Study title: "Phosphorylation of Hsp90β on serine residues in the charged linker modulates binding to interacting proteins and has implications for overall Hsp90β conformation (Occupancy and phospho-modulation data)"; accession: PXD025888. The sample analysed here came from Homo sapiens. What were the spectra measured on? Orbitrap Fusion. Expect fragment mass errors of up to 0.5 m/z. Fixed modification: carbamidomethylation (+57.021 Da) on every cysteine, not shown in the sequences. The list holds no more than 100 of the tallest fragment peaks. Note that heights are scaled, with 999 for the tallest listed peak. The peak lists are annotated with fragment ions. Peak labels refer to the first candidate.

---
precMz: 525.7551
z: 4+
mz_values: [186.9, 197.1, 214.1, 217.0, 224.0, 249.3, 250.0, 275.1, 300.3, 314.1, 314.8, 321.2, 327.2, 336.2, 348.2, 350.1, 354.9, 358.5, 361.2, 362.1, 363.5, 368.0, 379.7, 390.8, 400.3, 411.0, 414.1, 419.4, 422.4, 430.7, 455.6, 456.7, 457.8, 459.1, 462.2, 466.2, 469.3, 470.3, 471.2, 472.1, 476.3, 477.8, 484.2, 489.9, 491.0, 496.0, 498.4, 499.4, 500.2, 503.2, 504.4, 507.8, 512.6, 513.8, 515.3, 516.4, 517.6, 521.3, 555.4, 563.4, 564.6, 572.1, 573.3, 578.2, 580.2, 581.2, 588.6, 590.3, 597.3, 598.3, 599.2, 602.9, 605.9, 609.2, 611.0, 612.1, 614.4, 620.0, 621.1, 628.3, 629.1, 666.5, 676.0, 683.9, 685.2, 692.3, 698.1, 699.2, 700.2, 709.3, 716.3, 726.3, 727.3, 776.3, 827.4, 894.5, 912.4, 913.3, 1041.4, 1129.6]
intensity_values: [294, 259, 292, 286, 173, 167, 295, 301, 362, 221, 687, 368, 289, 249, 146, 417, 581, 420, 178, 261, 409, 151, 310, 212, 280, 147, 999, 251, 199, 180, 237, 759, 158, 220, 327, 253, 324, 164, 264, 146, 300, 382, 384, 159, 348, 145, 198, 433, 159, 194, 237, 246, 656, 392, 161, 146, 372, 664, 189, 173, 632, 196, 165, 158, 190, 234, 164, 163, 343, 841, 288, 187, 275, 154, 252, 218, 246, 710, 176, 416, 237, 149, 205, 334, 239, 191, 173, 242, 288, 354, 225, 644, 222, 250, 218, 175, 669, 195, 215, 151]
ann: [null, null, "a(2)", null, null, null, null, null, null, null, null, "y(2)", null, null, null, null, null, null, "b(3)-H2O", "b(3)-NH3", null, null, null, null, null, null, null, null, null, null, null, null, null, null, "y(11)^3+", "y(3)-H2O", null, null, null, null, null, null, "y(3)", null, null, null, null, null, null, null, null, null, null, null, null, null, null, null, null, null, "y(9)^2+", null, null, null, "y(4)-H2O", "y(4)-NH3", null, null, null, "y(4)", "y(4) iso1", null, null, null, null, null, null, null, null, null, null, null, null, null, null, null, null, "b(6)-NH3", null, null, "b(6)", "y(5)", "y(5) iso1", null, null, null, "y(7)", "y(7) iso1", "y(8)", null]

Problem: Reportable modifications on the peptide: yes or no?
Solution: Yes, the peptide bears a heavy SILAC label on R16 and a heavy SILAC label on K17.

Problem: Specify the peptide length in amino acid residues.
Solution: Number of residues: 17.

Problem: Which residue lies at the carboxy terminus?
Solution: K = lysine.

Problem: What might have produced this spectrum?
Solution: QLHHEAQQSEGEQNYR[+10.0083]K[+8.0142] [0.99]